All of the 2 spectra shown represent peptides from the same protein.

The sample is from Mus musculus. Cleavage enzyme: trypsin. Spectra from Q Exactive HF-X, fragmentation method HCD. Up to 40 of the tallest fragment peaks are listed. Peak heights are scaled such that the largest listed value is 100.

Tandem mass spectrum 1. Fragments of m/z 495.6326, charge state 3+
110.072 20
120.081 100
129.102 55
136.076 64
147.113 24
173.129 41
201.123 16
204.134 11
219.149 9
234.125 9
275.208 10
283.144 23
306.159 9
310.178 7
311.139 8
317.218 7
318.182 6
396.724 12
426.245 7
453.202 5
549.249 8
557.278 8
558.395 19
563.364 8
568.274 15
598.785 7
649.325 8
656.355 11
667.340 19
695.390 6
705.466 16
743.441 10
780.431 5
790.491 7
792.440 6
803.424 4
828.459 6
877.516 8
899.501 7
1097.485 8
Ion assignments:
imm(F): 120.08
y1-H2O: 129.10
y1: 147.11
imm(H): 110.07
y5: 558.40
b6: 667.34
y6: 705.47
b5: 568.27
y2: 275.21
b6-H2O: 649.33
int(LFG): 318.18
b7: 780.43
Top hit: TIHTDVLFGLLKK (confidence 0.99)

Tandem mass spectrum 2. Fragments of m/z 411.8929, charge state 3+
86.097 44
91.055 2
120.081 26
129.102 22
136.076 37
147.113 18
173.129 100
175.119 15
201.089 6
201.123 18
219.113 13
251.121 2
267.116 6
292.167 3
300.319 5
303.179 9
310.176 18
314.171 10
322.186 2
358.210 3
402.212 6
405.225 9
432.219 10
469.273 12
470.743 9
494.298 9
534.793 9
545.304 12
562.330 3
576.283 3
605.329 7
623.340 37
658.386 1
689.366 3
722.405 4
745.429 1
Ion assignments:
imm(L/I): 86.10
y1: 175.12
y4: 545.30
y3: 432.22
y2: 303.18
b5: 576.28
b6: 689.37
b3: 358.21
y5: 658.39
y6: 745.43
Top hit: KTQMSILEQR (confidence 0.99)

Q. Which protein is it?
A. ATP-dependent RNA helicase DHX8 (Dhx8, A2A4P0).

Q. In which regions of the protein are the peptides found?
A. KTQMSILEQR (577-586), TIHTDVLFGLLKK (715-727).

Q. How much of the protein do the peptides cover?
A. Residue count: 23 covered of 1244 total (2%).